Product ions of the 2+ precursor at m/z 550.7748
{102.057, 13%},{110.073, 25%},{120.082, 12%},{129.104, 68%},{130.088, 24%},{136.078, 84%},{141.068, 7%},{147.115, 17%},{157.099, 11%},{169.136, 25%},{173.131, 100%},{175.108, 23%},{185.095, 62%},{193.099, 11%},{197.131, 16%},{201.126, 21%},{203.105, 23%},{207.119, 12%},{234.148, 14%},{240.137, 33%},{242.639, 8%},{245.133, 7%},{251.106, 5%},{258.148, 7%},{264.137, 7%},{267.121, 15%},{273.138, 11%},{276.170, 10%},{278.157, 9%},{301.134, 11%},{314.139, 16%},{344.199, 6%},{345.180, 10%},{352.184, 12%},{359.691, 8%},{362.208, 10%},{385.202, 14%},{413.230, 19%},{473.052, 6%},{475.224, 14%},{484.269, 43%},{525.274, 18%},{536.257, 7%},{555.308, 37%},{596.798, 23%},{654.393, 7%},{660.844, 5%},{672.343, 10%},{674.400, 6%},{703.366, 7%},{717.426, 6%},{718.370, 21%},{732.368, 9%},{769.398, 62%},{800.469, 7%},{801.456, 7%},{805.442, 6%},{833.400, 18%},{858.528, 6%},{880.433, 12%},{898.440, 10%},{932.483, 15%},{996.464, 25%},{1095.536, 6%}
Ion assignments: 102.057 imm. E | 120.082 imm. F | 129.104 y1-H2O | 130.088 y1-NH3 | 136.078 imm. Y | 147.115 y1 | 175.108 a2 | 185.095 b2-H2O | 203.105 b2 | 234.148 y2 | 314.139 b3-H2O | 344.199 y3-H2O | 345.180 y3-NH3 | 362.208 y3 | 385.202 y6²⁺ | 475.224 internal-TEPF | 525.274 y4 | 536.257 internal-PFYQ | 672.343 y5 | 769.398 y6 | 880.433 y7-H2O | 898.440 y7
Candidates:
#1 TTEPFYQSK, probability 0.99
Modifications: none | Calculated monoisotopic mass: 1099.5186 Da | Mass error: +14.9 ppm | Bond coverage: 7 of 8 | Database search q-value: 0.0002 | From protein: MurR/RpiR family transcriptional regulator (RAK27_07065, A0AAW9K598) | Location: 95-103 | Precursor neutral mass: 1099.535 Da
Probably co-isolated: SIEKPVYDYAAHTR/3 at m/z 550.62, with 201.126 b2 | 276.170 y2 | 413.230 y3 | 484.269 y4 | 555.308 y5 | 654.393 b6 | 718.370 y6 | 833.400 y7 | 932.483 b8 | 996.464 y8 | 1095.536 y9

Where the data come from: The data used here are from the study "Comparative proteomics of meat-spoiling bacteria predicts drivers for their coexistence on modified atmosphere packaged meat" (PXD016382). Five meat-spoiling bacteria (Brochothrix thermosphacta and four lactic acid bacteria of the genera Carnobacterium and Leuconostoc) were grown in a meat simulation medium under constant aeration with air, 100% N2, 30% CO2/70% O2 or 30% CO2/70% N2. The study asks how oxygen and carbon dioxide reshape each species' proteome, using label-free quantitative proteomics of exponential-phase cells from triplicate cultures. The proteins underwent trypsin digestion. Peptides were fragmented with HCD and the spectra were recorded on Q Exactive HF-X.